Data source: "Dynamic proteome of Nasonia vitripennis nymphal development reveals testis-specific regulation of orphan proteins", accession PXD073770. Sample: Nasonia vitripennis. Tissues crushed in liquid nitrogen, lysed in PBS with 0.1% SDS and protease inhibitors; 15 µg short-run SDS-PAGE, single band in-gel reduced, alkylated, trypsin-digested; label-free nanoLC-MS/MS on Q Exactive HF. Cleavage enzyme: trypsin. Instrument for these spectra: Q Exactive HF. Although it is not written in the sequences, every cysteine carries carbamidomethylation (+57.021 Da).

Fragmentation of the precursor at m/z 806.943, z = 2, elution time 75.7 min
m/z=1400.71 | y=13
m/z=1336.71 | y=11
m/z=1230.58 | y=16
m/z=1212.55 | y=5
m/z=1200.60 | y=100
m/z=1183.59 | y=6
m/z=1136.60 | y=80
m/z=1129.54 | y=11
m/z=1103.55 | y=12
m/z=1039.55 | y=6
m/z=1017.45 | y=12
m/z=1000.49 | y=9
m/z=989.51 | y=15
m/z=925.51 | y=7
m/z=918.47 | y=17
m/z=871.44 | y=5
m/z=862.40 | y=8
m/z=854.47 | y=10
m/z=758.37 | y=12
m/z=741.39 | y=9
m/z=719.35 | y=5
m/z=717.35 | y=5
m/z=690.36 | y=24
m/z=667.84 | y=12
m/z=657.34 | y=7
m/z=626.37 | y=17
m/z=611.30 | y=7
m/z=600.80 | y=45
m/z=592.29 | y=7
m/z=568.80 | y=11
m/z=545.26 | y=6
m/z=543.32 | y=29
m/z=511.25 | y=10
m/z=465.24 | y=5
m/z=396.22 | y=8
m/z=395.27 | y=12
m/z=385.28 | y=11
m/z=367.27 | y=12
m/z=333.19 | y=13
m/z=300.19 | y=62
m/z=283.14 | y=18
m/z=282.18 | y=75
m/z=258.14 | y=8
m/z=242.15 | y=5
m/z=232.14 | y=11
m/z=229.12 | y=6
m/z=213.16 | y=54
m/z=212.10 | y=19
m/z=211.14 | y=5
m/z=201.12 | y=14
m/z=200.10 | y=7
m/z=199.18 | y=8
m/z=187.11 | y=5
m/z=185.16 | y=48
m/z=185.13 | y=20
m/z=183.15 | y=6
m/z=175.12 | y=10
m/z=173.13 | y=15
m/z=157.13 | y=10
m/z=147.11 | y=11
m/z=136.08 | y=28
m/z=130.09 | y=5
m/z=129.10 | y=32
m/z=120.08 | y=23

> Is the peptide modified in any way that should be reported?
Affirmative: oxidation on M10.

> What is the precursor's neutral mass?
Neutral mass = 2 × (m/z − 1.00728) = 1611.871 Da.

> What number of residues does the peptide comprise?
It has 15 residues.

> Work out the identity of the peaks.
int. AL-CO 157.13; int. SL-CO 173.13; y1 175.12; int. LP-CO 183.15; int. AL 185.13; a2 185.16; int. VS 187.11; int. SL 201.12; int. LP 211.14; int. PN 212.10; b2 213.16; int. LD 229.12; y2 232.14; b3-H2O 282.18; int. PNA 283.14; b3 300.19; y3 333.19; int. PNALD 511.25; y5 543.32; y11-CH4SO++ 568.80; y11-NH3++ 592.29; y11++ 600.80; y12++ 657.34; y6 690.36; y14-H2O++ 741.39; y8-CH4SO 854.47; y8 918.47; y9-CH4SO 925.51; y9 989.51; y10-CH4SO 1039.55; y10 1103.55; y11-CH4SO 1136.60; y11 1200.60; y13-CH4SO 1336.71; y13 1400.71

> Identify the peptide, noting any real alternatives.
LVSLPNALDM[Oxidation]PLTGR
Posterior probability: 99%

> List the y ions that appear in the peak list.
y1, y2, y3, y5, y6, y8, y9, y10, y11, y12 and y13.

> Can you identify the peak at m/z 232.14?
m/z 232.14, ion y2, the last 2 residues (GR), charge 1+.

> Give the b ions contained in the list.
b2 and b3.